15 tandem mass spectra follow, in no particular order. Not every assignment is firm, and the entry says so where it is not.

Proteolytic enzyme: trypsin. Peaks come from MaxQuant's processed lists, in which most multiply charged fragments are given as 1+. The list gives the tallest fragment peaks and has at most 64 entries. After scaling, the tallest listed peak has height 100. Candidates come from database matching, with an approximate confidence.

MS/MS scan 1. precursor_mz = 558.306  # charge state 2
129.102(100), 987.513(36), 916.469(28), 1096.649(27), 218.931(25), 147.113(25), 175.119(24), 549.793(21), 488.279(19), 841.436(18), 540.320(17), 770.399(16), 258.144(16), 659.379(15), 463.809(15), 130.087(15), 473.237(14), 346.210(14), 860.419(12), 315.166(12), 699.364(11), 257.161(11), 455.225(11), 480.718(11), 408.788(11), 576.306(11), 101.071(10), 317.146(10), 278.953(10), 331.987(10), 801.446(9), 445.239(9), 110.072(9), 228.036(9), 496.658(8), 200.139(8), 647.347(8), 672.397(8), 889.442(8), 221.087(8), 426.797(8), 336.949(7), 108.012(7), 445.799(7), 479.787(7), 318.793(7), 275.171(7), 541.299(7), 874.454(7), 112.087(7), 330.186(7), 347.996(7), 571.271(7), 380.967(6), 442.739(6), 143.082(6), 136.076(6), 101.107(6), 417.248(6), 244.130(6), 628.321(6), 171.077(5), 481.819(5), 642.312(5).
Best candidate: no reliable match
Precursor neutral mass: 1114.597 Da

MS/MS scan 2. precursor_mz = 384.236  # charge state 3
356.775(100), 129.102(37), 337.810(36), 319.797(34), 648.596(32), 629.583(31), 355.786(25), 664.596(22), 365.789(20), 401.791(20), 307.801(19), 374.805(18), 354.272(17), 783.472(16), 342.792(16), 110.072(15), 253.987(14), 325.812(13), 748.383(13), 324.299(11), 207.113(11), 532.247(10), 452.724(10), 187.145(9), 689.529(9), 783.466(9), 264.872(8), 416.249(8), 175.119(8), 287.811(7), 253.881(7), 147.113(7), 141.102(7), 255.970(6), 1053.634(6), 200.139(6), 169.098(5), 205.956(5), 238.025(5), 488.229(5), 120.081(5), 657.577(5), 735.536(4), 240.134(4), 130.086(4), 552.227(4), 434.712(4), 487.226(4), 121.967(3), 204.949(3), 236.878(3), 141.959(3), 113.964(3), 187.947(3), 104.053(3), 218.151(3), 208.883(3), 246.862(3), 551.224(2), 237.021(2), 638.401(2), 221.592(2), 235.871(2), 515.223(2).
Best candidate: PAAKPTAKPAAK - outside chance; else PAAKPAAKPTAK - outside chance; else PAAKPAAKPATK - outside chance
Precursor neutral mass: 1149.686 Da
Fragment matches (top candidate):
m/z 147.113: y1+
m/z 218.151: y2+
m/z 783.472: y8+
m/z 1053.634: y11+
m/z 169.098: b2+
m/z 240.134: b3+
m/z 129.102: y1-H2O+
m/z 130.086: y1-NH3+
m/z 200.139: y2-H2O+
m/z 141.102: a2+

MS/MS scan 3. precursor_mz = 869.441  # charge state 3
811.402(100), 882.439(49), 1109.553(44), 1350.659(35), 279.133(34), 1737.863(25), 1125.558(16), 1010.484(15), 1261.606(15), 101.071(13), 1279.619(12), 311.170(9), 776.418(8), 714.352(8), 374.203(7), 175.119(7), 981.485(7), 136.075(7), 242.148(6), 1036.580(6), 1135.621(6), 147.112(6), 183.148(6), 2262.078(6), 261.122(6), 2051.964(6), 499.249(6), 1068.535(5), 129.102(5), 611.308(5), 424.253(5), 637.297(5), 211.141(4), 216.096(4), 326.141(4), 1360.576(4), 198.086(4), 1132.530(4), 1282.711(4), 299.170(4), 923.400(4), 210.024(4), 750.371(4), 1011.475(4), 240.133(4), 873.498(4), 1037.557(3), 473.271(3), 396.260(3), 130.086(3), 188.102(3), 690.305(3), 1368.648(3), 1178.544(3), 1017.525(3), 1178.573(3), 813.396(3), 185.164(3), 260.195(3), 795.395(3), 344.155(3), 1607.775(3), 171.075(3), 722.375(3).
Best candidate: VN(+0.98)GNLPTQANVSTALGSVAPPANAADR - favoured; else VNGN(+0.98)LPTQANVSTALGSVAPPANAADR - outside chance
Precursor neutral mass: 2605.301 Da
Fragment matches (top candidate):
m/z 175.119: y1+
m/z 714.352: y7+
m/z 811.402: y8+
m/z 882.439: y9+
m/z 1068.535: y11+
m/z 1125.558: y12+
m/z 499.249: b5+
m/z 1010.484: b10+
m/z 1109.553: b11+
m/z 344.155: y3-NH3+
m/z 611.308: y13-NH3++
m/z 1178.573: b12-H2O+
m/z 1279.619: b13-H2O+
m/z 1350.659: b14-H2O+
m/z 183.148: internal LP-CO
m/z 211.141: internal LP
m/z 242.148: internal ALG
m/z 101.071: immonium Q

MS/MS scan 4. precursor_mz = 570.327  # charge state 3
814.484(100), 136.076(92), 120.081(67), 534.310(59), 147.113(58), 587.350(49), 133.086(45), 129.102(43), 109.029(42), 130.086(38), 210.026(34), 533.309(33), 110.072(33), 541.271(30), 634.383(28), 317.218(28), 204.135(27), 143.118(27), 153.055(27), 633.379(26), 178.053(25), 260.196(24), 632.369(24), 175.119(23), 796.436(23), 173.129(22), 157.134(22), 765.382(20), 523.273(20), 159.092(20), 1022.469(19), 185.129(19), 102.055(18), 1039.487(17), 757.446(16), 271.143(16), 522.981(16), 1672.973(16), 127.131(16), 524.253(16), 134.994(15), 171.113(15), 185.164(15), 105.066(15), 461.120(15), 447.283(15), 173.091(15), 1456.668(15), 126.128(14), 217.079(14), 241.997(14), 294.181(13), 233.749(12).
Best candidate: LAGNNALAGLGGLGNVLGK - probable
Molecular formula: C74H129N23O23 | Backbone bonds with an ion: 8 of 18 | Precursor neutral mass: 1707.959 Da
Fragment matches:
m/z 147.113: y1+
m/z 204.135: y2+
m/z 317.218: y3+
m/z 587.350: y6+
m/z 294.181: y6++
m/z 757.446: y8+
m/z 814.484: y9+
m/z 185.129: b2+
m/z 541.271: b6+
m/z 129.102: y1-H2O+
m/z 130.086: y1-NH3+
m/z 524.253: b6-NH3+
m/z 765.382: b9-NH3+
m/z 157.134: a2+

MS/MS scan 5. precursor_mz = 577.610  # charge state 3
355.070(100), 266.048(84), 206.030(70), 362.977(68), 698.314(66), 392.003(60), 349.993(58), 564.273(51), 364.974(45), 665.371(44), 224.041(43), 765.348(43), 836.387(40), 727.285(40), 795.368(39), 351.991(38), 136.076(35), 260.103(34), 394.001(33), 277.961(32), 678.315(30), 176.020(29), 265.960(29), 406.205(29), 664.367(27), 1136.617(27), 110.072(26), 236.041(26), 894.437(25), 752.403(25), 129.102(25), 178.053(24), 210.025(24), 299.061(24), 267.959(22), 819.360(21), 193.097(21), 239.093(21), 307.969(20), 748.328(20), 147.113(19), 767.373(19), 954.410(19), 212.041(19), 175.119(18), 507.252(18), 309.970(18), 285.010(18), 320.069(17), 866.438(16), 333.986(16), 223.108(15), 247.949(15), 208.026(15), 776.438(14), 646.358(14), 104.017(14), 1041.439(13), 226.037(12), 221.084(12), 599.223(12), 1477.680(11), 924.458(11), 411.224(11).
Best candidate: GYGKEYPVASNGTSSGR picked at isotope +1 - secure
Molecular formula: C73H112N22O27 | Backbone bonds with an ion: 9 of 16 | Precursor neutral mass: 1729.808 Da (M+1 peak)
Fragment matches:
m/z 175.119: y1+
m/z 507.252: y5+
m/z 564.273: y6+
m/z 678.315: y7+
m/z 765.348: y8+
m/z 836.387: y9+
m/z 406.205: b4+
m/z 698.314: b6+
m/z 795.368: b7+
m/z 894.437: b8+
m/z 748.328: y8-NH3+
m/z 819.360: y9-NH3+
m/z 260.103: b3-H2O+
m/z 193.097: a2+
m/z 767.373: a7+
m/z 866.438: a8+
m/z 136.076: immonium Y

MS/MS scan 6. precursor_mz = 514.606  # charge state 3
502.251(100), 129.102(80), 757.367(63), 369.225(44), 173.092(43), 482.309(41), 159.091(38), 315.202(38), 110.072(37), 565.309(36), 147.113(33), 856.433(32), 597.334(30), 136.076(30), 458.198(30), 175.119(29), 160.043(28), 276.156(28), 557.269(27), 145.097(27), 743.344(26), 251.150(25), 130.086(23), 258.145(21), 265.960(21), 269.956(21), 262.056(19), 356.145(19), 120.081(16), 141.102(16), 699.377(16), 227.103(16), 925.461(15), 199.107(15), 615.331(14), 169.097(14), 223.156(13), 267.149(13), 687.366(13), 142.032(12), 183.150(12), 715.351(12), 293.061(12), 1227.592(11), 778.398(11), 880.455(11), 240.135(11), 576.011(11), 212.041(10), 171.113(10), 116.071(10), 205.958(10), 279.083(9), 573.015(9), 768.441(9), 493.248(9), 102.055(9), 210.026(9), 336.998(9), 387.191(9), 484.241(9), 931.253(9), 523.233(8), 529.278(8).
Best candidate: HLKADPTYIPEEK picked at isotope +1 - secure
Molecular formula: C70H109N17O22 | Backbone bonds with an ion: 7 of 12 | Precursor neutral mass: 1540.796 Da (M+1 peak)
Fragment matches:
m/z 147.113: y1+
m/z 276.156: y2+
m/z 502.251: y4+
m/z 615.331: y5+
m/z 778.398: y6+
m/z 251.150: b2+
m/z 565.309: b5+
m/z 129.102: y1-H2O+
m/z 130.086: y1-NH3+
m/z 258.145: y2-H2O+
m/z 387.191: y3-H2O+
m/z 484.241: y4-H2O+
m/z 223.156: a2+
m/z 356.145: internal PEE
m/z 102.055: immonium E
m/z 110.072: immonium H
m/z 136.076: immonium Y

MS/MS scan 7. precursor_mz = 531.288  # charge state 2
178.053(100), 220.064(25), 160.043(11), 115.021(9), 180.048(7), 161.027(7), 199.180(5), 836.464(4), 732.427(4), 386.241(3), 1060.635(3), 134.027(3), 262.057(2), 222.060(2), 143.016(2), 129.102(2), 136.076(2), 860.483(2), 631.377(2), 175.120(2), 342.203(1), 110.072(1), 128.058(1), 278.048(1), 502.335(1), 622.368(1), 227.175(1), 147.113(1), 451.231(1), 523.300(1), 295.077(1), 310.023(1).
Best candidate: GGSGATELLTR - probable
Molecular formula: C43H76N14O17 | Backbone bonds with an ion: 5 of 10 | Precursor neutral mass: 1060.561 Da
Fragment matches:
m/z 175.120: y1+
m/z 502.335: y4+
m/z 631.377: y5+
m/z 732.427: y6+
m/z 860.483: y8+

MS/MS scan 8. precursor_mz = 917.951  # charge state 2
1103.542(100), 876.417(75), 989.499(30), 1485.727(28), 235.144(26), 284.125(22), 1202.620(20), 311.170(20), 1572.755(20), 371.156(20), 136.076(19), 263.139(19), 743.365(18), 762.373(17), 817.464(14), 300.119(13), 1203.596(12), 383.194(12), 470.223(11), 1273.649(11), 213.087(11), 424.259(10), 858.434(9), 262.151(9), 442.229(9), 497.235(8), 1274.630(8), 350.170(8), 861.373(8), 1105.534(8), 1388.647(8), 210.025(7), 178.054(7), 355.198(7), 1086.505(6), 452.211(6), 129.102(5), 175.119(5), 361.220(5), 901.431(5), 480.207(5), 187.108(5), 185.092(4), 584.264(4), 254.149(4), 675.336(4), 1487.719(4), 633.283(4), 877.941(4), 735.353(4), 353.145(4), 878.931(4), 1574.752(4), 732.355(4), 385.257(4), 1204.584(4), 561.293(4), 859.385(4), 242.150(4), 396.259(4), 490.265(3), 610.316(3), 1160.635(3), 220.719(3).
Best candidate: YVSPDAVNINSNAEVSR - secure
Molecular formula: C77H123N23O29 | Backbone bonds with an ion: 14 of 16 | Precursor neutral mass: 1833.887 Da
Fragment matches:
m/z 175.119: y1+
m/z 262.151: y2+
m/z 361.220: y3+
m/z 490.265: y4+
m/z 561.293: y5+
m/z 675.336: y6+
m/z 762.373: y7+
m/z 876.417: y8+
m/z 989.499: y9+
m/z 1103.542: y10+
m/z 1202.620: y11+
m/z 1273.649: y12+
m/z 1485.727: y14+
m/z 743.365: y14++
m/z 1572.755: y15+
m/z 263.139: b2+
m/z 350.170: b3+
m/z 633.283: b6+
m/z 732.355: b7+
m/z 859.385: y8-NH3+
m/z 1086.505: y10-NH3+
m/z 235.144: a2+
m/z 185.092: internal SP
m/z 187.108: internal VS
m/z 213.087: internal PD
m/z 284.125: internal PDA
m/z 300.119: internal SPD
m/z 371.156: internal SPDA
m/z 383.194: internal PDAV
m/z 497.235: internal PDAVN
m/z 610.316: internal PDAVNI
m/z 136.076: immonium Y

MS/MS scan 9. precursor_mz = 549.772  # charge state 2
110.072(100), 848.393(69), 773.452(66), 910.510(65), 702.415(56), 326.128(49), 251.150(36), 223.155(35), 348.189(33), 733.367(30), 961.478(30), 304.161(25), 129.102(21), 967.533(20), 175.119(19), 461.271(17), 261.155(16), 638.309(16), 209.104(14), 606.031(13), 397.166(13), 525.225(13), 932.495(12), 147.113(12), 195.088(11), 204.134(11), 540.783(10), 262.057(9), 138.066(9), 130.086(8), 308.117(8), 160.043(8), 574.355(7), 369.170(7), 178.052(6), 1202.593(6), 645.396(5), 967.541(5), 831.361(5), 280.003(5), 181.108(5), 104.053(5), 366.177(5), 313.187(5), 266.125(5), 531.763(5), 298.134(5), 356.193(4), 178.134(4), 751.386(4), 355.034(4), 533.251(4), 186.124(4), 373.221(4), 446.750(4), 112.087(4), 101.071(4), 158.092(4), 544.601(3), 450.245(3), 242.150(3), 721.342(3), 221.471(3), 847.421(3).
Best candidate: HLN(+0.98)SIC(+57.02)PTR - secure
Molecular formula: C45H75N15O15S | Backbone bonds with an ion: 6 of 8 | Precursor neutral mass: 1097.529 Da
Fragment matches:
m/z 175.119: y1+
m/z 373.221: y3+
m/z 533.251: y4+
m/z 733.367: y6+
m/z 848.393: y7+
m/z 961.478: y8+
m/z 251.150: b2+
m/z 366.177: b3+
m/z 158.092: y1-NH3+
m/z 356.193: y3-NH3+
m/z 831.361: y7-NH3+
m/z 223.155: a2+
m/z 110.072: immonium H
m/z 112.087: immonium R-NH3

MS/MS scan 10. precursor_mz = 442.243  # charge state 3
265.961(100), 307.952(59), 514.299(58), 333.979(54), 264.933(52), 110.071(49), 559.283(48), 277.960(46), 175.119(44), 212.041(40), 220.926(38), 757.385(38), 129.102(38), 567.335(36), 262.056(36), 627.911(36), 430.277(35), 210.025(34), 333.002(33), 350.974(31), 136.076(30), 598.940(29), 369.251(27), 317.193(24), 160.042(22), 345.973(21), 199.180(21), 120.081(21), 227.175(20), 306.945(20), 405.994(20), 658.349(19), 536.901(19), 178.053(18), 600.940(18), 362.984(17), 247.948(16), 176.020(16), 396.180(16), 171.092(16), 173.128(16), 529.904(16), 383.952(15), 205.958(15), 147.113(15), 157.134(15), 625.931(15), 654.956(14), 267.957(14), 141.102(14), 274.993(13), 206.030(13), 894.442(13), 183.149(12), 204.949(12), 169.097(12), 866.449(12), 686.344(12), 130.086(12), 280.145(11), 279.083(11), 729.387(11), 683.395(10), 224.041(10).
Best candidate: GTREELAHLAAR picked at isotope +1 - favoured
Precursor neutral mass: 1323.707 Da (M+1 peak)
Fragment matches:
m/z 175.119: y1+
m/z 317.193: y3+
m/z 430.277: y4+
m/z 567.335: y5+
m/z 686.344: b6+
m/z 757.385: b7+
m/z 894.442: b8+
m/z 658.349: a6+
m/z 729.387: a7+
m/z 866.449: a8+
m/z 110.071: immonium H

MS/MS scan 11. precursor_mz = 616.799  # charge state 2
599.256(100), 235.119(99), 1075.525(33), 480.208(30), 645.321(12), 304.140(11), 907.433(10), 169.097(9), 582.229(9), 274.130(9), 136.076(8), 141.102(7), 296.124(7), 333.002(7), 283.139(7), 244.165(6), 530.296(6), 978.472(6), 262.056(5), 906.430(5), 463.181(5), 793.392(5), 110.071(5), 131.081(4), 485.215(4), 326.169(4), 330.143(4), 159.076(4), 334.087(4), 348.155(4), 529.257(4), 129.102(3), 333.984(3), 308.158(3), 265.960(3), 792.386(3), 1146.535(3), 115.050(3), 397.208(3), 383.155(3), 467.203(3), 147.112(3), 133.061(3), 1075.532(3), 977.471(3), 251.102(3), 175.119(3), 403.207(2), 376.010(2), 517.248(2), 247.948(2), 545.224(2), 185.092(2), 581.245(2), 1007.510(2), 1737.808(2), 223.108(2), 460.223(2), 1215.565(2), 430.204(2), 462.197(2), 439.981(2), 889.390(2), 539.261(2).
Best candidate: SAPANFN(+0.98)GQTPK - probable
Molecular formula: C53H81N15O19 | Backbone bonds with an ion: 8 of 11 | Precursor neutral mass: 1231.583 Da
Fragment matches:
m/z 147.112: y1+
m/z 244.165: y2+
m/z 530.296: y5+
m/z 645.321: y6+
m/z 792.386: y7+
m/z 906.430: y8+
m/z 977.471: y9+
m/z 159.076: b2+
m/z 129.102: y1-H2O+
m/z 131.081: a2+

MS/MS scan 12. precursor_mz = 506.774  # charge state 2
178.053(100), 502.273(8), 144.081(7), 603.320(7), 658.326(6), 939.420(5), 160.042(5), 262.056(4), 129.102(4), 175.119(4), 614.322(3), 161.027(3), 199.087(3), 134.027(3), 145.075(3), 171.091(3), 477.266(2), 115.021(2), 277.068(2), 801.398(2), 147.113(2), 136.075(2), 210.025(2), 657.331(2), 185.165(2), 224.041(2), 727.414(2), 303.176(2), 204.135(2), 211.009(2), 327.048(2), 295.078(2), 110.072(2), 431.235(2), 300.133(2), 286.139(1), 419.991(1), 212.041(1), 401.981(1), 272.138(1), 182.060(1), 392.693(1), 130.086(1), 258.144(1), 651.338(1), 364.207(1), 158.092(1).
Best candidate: N(+0.98)GIIHSSVGK - favoured
Precursor neutral mass: 1011.533 Da
Fragment matches:
m/z 147.113: y1+
m/z 204.135: y2+
m/z 477.266: y5+
m/z 614.322: y6+
m/z 727.414: y7+
m/z 364.207: y7++
m/z 286.139: b3+
m/z 129.102: y1-H2O+
m/z 130.086: y1-NH3+
m/z 258.144: a3+
m/z 110.072: immonium H

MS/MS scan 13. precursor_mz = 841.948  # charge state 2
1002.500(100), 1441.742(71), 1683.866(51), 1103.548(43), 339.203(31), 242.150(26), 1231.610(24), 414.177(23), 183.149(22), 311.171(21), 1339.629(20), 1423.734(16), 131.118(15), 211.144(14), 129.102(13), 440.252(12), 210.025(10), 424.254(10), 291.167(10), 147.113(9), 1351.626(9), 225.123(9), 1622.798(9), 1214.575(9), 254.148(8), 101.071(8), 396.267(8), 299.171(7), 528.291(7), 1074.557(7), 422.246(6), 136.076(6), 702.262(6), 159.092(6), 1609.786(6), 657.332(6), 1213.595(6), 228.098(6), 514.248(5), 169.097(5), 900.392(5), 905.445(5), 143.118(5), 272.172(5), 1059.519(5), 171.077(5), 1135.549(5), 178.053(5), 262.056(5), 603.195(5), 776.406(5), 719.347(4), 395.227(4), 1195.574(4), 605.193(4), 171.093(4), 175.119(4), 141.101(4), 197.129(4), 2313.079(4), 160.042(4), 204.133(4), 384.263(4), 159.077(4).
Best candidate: IQPLQTPTFEAANPR - secure
Molecular formula: C75H119N21O23 | Backbone bonds with an ion: 10 of 14 | Precursor neutral mass: 1681.881 Da
Fragment matches:
m/z 175.119: y1+
m/z 272.172: y2+
m/z 528.291: y5+
m/z 657.332: y6+
m/z 905.445: y8+
m/z 1002.500: y9+
m/z 1103.548: y10+
m/z 1231.610: y11+
m/z 1441.742: y13+
m/z 242.150: b2+
m/z 339.203: b3+
m/z 1213.595: y11-H2O+
m/z 1214.575: y11-NH3+
m/z 1423.734: y13-H2O+
m/z 776.406: y14-H2O++
m/z 225.123: b2-NH3+
m/z 183.149: internal PL-CO
m/z 211.144: internal PL
m/z 440.252: internal PLQT
m/z 101.071: immonium Q

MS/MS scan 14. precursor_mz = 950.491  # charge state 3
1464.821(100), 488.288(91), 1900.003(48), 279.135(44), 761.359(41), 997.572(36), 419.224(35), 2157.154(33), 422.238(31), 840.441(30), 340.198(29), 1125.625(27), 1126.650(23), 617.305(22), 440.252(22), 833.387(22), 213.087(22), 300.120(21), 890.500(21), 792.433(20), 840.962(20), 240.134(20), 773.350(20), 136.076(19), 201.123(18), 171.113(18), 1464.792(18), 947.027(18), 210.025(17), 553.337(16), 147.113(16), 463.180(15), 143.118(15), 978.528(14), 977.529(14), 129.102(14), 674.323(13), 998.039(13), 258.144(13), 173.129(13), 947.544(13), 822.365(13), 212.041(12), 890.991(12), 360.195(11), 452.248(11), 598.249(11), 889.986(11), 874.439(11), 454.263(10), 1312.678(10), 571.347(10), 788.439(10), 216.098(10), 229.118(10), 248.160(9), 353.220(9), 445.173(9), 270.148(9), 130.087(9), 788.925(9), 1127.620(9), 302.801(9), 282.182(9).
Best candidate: LDPDSYYTLVSQ(+0.98)PGGKPQLVAEPPFK picked at isotope +2 - favoured; else LDPDSYYTLVSQPGGKPQLVAEPPFK picked at isotope +3 - outside chance
Precursor neutral mass: 2848.451 Da (M+2 peak)
Fragment matches (top candidate):
m/z 147.113: y1+
m/z 488.288: y4+
m/z 1125.625: y10+
m/z 1464.821: y14+
m/z 947.027: y18++
m/z 2157.154: y20+
m/z 229.118: b2+
m/z 129.102: y1-H2O+
m/z 130.087: y1-NH3+
m/z 788.439: y15-H2O++
m/z 788.925: y15-NH3++
m/z 201.123: a2+
m/z 300.120: internal PDS
m/z 340.198: internal PGGK
m/z 463.180: internal PDSY
m/z 136.076: immonium Y

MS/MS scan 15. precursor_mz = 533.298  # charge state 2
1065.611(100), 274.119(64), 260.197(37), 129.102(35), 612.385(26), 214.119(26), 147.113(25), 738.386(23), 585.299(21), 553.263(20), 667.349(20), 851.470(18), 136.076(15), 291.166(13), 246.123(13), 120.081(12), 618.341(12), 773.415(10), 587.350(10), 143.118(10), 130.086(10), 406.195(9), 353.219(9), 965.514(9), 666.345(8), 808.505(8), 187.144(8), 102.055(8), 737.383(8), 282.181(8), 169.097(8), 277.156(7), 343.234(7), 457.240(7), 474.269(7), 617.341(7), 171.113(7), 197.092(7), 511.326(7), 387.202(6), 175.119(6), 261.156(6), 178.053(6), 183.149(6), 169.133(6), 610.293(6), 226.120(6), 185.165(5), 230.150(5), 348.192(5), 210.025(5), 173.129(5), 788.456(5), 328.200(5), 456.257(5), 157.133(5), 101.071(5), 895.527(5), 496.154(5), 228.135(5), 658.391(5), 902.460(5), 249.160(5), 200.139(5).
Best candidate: VNLALFDGSK picked at isotope +2 - secure
Molecular formula: C48H78N12O15 | Backbone bonds with an ion: 7 of 9 | Precursor neutral mass: 1064.581 Da (M+2 peak)
Fragment matches:
m/z 147.113: y1+
m/z 291.166: y3+
m/z 406.195: y4+
m/z 553.263: y5+
m/z 666.345: y6+
m/z 737.383: y7+
m/z 214.119: b2+
m/z 511.326: b5+
m/z 658.391: b6+
m/z 773.415: b7+
m/z 129.102: y1-H2O+
m/z 130.086: y1-NH3+
m/z 197.092: b2-NH3+
m/z 120.081: immonium F
m/z 667.349: y6+ isotope
m/z 738.386: y7+ isotope